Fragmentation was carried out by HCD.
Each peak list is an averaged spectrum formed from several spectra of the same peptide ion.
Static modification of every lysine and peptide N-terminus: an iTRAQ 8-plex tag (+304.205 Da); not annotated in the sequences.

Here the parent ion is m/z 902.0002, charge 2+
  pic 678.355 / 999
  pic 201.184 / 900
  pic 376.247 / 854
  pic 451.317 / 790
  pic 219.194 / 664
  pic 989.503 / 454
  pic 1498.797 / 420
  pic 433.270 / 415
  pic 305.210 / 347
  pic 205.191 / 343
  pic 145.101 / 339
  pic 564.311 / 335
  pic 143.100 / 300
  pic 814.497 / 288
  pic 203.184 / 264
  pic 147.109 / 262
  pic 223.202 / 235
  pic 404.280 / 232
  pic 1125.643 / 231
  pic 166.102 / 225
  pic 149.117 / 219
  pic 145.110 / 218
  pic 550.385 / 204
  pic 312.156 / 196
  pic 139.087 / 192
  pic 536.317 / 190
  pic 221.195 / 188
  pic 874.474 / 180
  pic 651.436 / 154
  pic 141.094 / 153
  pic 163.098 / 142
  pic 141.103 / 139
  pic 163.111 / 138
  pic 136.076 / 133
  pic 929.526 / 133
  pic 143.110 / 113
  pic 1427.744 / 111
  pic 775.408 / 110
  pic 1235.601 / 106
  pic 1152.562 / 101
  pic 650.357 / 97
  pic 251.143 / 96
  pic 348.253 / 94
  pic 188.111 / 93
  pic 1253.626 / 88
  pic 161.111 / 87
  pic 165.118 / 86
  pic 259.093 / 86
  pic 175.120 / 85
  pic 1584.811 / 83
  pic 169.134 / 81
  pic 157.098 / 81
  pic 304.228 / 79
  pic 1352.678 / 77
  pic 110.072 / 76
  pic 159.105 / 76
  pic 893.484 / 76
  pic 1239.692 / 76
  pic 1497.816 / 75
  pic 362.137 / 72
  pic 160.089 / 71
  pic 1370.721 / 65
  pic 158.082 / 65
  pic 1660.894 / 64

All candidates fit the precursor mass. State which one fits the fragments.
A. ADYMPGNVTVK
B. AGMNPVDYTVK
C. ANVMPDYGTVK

Option: B; peptide: AGMNPVDYTVK. Per candidate, the matched b and y ions number 8 for A, 19 for B and 8 for C.

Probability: 99%
Ions assigned: 451.317 -> y1+, 550.385 -> y2+, 651.436 -> y3+, 814.497 -> y4+, 929.526 -> y5+, 1125.643 -> y7+, 1239.692 -> y8+, 1370.721 -> y9+, 1427.744 -> y10+, 376.247 -> b1+, 433.270 -> b2+, 564.311 -> b3+, 678.355 -> b4+, 775.408 -> b5+, 874.474 -> b6+, 989.503 -> b7+, 1152.562 -> b8+, 1253.626 -> b9+, 1352.678 -> b10+, 1235.601 -> b9-H2O+, 348.253 -> a1+, 536.317 -> a3+, 650.357 -> a4+, 893.484 -> prec-NH3++, 312.156 -> internal PVD, 136.076 -> imm. Y, 305.210 -> cleaved tag